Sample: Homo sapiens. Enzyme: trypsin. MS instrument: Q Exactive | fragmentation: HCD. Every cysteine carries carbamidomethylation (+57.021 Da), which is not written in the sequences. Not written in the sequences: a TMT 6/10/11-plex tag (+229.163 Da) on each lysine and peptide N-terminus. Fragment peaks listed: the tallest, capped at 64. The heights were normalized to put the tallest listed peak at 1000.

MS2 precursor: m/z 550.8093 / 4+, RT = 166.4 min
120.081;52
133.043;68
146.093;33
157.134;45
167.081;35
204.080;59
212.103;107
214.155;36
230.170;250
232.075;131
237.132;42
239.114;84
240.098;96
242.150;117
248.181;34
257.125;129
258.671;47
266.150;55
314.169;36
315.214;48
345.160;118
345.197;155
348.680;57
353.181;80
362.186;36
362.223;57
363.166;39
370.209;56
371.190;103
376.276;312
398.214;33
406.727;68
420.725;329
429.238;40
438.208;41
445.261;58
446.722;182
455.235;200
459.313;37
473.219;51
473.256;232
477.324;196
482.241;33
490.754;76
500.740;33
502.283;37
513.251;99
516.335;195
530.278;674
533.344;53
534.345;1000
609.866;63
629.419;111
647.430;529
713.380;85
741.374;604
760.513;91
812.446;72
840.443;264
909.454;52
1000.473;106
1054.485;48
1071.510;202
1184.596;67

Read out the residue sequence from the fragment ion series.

At charge 4+, a precursor m/z of 550.8093 gives a neutral mass of 2199.208 Da.

y series, read from the C-terminus, beginning at water plus a proton (19.018):
y1 376.276: +357.258 = K(+229.16)
y2 477.324: +101.048 = T
y3 534.345: +57.021 = G
y4 647.430: +113.085 = L/I
y5 760.513: +113.083 = L/I
The gap from the last y ion to the whole peptide (MH+) is 1439.70, which corresponds to an open gap

b-ion ladder, read starting at the N-terminus, from a single proton (1.007):
b1 345.197: +344.190 = D with the terminal +229.16
b2 473.256: +128.059 = Q
b3 530.278: +57.022 = G
b5 741.374: +211.096 = perhaps N + P (order unknown)
b6 840.443: +99.069 = V
b7 1000.473: +160.030 = C(+57.02)
b8 1071.510: +71.037 = A
b9 1184.596: +113.086 = L/I

The complement of y 760.513 lies 256.11 from b 1184.596: tentatively Q + Q

Together the steps give DQG[211.096 Da]VCAL[256.11 Da]LLGTK, with each open stretch written as its mass. I and L are not distinguished.

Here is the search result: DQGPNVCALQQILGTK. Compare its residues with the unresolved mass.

The gap of 211.096 is PN, calculated 211.096.
The gap of 256.11 is QQ, calculated 256.117.
Calculated mass 2199.209 Da; observed 2199.208 Da.

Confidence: 99%
Annotated peaks:
m/z 376.276: y1
m/z 477.324: y2
m/z 534.345: y3
m/z 647.430: y4
m/z 760.513: y5
m/z 345.197: b1
m/z 473.256: b2
m/z 530.278: b3
m/z 741.374: b5
m/z 840.443: b6
m/z 1000.473: b7
m/z 1071.510: b8
m/z 1184.596: b9
m/z 459.313: y2-H2O
m/z 516.335: y3-H2O
m/z 258.671: y3-H2O^2
m/z 629.419: y4-H2O
m/z 315.214: y4-H2O^2
m/z 513.251: b3-NH3
m/z 1054.485: b8-NH3
m/z 445.261: a2
m/z 502.283: a3
m/z 713.380: a5
m/z 812.446: a6
m/z 204.080: int(CA-CO)
m/z 212.103: int(PN)
m/z 214.155: int(LQ-CO)
m/z 232.075: int(CA)
m/z 242.150: int(LQ)
m/z 257.125: int(QQ)
m/z 345.160: int(CAL)
m/z 370.209: int(LQQ)
m/z 473.219: int(CALQ)
m/z 133.043: C(cam) immonium
m/z 230.170: whole tag